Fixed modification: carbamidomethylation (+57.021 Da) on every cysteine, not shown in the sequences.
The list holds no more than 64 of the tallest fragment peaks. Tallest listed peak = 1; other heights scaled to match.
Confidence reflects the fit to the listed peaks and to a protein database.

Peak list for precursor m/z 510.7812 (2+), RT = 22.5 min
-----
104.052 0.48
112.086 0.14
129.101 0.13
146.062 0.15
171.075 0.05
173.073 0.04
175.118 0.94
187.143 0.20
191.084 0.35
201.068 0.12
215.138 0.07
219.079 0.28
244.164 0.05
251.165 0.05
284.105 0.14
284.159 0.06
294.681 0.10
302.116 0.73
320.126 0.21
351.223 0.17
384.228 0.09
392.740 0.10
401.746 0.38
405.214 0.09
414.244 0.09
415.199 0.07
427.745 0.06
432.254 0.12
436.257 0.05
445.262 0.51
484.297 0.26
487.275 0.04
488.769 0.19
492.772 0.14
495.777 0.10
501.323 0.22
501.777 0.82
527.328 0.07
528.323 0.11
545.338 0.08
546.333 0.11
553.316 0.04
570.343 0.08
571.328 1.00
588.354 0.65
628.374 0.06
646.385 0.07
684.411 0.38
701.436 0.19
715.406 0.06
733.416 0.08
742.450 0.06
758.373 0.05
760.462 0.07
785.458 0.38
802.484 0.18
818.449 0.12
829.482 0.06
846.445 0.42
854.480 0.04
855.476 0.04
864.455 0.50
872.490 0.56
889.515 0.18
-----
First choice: MSTISGLRR (99%)
PTMs: none
Formula: C41H77N15O13S
Error: -6.6 ppm
Backbone bonds with an ion: 6 of 8
From protein: Glutamine--tRNA ligase (Fjoh_1012, A5FL79)
Residues: 292-300
Taxon: Flavobacterium johnsoniae
Stretches of unproven order: G6-R8
Peaks accounted for:
| m/z | ion |
|---|---|
| 104.052 | Imm-M |
| 112.086 | Imm-R-17 |
| 175.118 | y1 |
| 187.143 | TI-28 internal |
| 191.084 | a2 |
| 201.068 | b2-18 |
| 215.138 | TI internal |
| 219.079 | b2 |
| 251.165 | y4^2 |
| 294.681 | y5^2 |
| 302.116 | b3-18 |
| 320.126 | b3 |
| 351.223 | y6^2 |
| 392.740 | y7-18^2 |
| 401.746 | y7^2 |
| 414.244 | SGLR internal |
| 415.199 | b4-18 |
| 436.257 | y8-18^2 |
| 445.262 | y8^2 |
| 484.297 | y4-17 |
| 501.323 | y4 |
| 501.777 | precursor-18^2 |
| 570.343 | y5-18 |
| 571.328 | y5-17 |
| 588.354 | y5 |
| 684.411 | y6-17 |
| 701.436 | y6 |
| 785.458 | y7-17 |
| 802.484 | y7 |
| 818.449 | a8 |
| 846.445 | b8 |
| 872.490 | y8-17 |
| 889.515 | y8 |

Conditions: Sample species: Flavobacterium johnsoniae UW101. Sample conditions: strain: UW101; material: soluble fraction; extract: SDS-PAGE gel bands, trypsin digest. The peptides result from digestion with trypsin. Which instrument? Orbitrap Fusion Lumos.